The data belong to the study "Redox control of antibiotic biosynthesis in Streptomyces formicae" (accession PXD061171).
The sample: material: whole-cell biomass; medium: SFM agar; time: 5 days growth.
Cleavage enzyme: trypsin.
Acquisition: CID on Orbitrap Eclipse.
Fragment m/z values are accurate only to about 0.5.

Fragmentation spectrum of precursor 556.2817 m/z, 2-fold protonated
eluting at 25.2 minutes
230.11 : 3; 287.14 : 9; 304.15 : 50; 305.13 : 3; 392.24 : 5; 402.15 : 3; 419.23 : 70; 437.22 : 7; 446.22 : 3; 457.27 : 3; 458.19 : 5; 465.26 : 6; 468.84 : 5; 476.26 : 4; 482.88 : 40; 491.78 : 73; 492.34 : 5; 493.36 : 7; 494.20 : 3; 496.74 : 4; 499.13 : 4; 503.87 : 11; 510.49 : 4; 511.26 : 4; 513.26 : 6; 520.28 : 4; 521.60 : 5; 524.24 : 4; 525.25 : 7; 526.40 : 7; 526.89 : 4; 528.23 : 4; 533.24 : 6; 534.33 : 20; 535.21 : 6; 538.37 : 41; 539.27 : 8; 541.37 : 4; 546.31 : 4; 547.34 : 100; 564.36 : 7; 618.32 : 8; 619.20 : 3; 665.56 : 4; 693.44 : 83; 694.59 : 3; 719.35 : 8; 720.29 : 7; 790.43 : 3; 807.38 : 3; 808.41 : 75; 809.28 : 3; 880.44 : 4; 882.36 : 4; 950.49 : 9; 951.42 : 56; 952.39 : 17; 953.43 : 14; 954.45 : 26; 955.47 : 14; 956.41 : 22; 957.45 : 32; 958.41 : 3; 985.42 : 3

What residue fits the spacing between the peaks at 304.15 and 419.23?
Taking the difference yields 115.08, in agreement with aspartate (D), residue mass 115.03.

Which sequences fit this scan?
(+304.21)-STAEDRE (high)

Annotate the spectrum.
304.15 [y2] | 419.23 [y3] | 392.24 [b1] | 493.36 [b2] | 564.36 [b3] | 693.44 [b4] | 808.41 [b5] | 482.88 [b6++] | 287.14 [y2-NH3] | 402.15 [y3-NH3] | 546.31 [b3-H2O] | 790.43 [b5-H2O] | 465.26 [a2] | 547.34 [parent-H2O++] | 694.59 [b4 M+1] | 809.28 [b5 M+1]